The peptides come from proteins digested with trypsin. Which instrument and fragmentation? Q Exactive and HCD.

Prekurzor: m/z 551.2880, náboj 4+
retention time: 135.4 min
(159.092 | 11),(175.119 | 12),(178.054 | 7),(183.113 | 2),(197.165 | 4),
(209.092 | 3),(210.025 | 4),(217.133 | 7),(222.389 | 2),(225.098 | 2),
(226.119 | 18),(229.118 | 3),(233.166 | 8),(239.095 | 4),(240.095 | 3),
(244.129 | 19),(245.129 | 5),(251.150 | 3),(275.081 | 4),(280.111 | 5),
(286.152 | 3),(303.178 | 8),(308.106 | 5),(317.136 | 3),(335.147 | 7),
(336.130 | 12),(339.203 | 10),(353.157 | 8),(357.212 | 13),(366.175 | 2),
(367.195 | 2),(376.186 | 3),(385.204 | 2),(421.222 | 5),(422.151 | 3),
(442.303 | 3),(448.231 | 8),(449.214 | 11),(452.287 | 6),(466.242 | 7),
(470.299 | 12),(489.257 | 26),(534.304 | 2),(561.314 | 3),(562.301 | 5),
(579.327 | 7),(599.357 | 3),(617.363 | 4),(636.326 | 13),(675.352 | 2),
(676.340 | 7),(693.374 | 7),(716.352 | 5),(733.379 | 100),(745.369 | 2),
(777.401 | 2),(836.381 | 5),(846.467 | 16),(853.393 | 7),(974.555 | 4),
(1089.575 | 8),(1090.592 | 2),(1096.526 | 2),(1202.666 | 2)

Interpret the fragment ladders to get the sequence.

Precursor record: m/z 551.2880 | charge 4+ | neutral mass 2201.123 Da.

y series read C-terminus first; origin at water plus a proton (19.018):
y1 175.119: +156.101 = R
y2 303.178: +128.059 = Q
y3 489.257: +186.079 = W
y4 636.326: +147.069 = F
y5 733.379: +97.053 = P
y6 846.467: +113.088 = L/I
y7 974.555: +128.088 = K
y8 1089.575: +115.020 = D
y9 1202.666: +113.091 = L/I
From the last y ion to the whole peptide (MH+): 999.46 = unidentified residues

b series from the N-terminal end, starting value H+ (1.007):
b(n) 353.157: +352.150 = unidentified residues
b(n) 466.242: +113.085 = L/I
b(n) 579.327: +113.085 = L/I
b(n) 693.374: +114.047 = N
b(n) 853.393: +160.019 = C(+57.02)

From b 853.393, y 1202.666 and the neutral mass: 147.08 = F

From these steps alone: <gap 352.150>LLNC[+57.0215]FLDKLPFWQR. Read L as L or I.

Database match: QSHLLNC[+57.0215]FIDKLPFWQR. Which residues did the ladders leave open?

352.150: QSH, 352.150 by calculation
The peptide's calculated mass is 2201.120 Da.

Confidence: 99%
Peak assignments: Imm-W 159.09, y1 175.12, internal SH 225.10, internal ID 229.12, internal DK 244.13, y3²⁺ 245.13, internal HL 251.15, internal NC[+57.0215] 275.08, internal C[+57.0215]F-CO 280.11, y2-NH3 286.15, y2 303.18, internal C[+57.0215]F 308.11, b3-H2O 335.15, b3-NH3 336.13, b3 353.16, internal IDK 357.21, y5²⁺ 367.20, internal FID 376.19, internal NC[+57.0215]F 422.15, b4-H2O 448.23, b4-NH3 449.21, b4 466.24, internal IDKL 470.30, y3 489.26, b5-H2O 561.31, b5-NH3 562.30, b5 579.33, y4 636.33, b6-H2O 675.35, b6-NH3 676.34, b6 693.37, y5-NH3 716.35, y5 733.38, b7-NH3 836.38, y6 846.47, b7 853.39, y7 974.56, y8 1089.58, b9-NH3 1096.53, y9 1202.67